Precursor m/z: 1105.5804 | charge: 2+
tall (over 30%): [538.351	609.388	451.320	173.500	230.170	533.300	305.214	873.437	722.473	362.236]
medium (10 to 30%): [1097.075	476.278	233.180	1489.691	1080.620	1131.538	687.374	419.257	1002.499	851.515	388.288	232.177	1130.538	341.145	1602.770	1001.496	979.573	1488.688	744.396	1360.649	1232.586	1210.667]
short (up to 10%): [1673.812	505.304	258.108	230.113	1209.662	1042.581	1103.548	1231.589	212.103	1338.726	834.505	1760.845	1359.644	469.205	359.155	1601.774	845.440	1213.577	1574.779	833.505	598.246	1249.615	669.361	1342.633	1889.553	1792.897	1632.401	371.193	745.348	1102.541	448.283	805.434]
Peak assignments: {"212.103": "internal GGP", "230.113": "internal TQ", "258.108": "internal EQ", "305.214": "cleaved tag", "341.145": "internal PGGE", "359.155": "internal QET", "362.236": "b1", "371.193": "internal QEL", "419.257": "b2", "448.283": "a3", "451.320": "y1", "469.205": "internal PGGEQ", "476.278": "b3", "505.304": "a4", "533.300": "b4", "538.351": "y2", "598.246": "internal PGGEQE", "609.388": "y3", "669.361": "y9^2", "687.374": "b6", "722.473": "y4", "744.396": "b7", "833.505": "y5-18", "845.440": "a8", "851.515": "y5", "873.437": "b8", "979.573": "y6", "1001.496": "b9", "1080.620": "y7", "1097.075": "precursor-17^2", "1102.541": "a10", "1130.538": "b10", "1131.538": "b10 isotope", "1209.662": "y8", "1210.667": "y8 isotope", "1213.577": "b11-18", "1231.589": "b11", "1359.644": "b12", "1488.688": "b13", "1601.774": "b14"}
Proposed peptide: (tmtpro)-GGGGPGGEQETQELASK(tmtpro), probability 0.99
PTMs: a TMTpro tag on the N-terminus and a TMTpro tag on K17
Formula: C80[13C]14H154N22[15N]4O34
Theoretical neutral mass: 2209.1472 Da
Precursor error: -0.4 ppm
Share of listed intensity explained: 70%
Bonds covered: 15 of 16
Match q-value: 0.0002
Residues whose order the peaks leave open: P5-G6

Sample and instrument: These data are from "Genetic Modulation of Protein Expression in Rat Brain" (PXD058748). Sample from Rattus norvegicus. Recorded for this sample: material: whole brain. Proteolysis was carried out with trypsin. How were the spectra acquired? On Orbitrap Fusion, using HCD.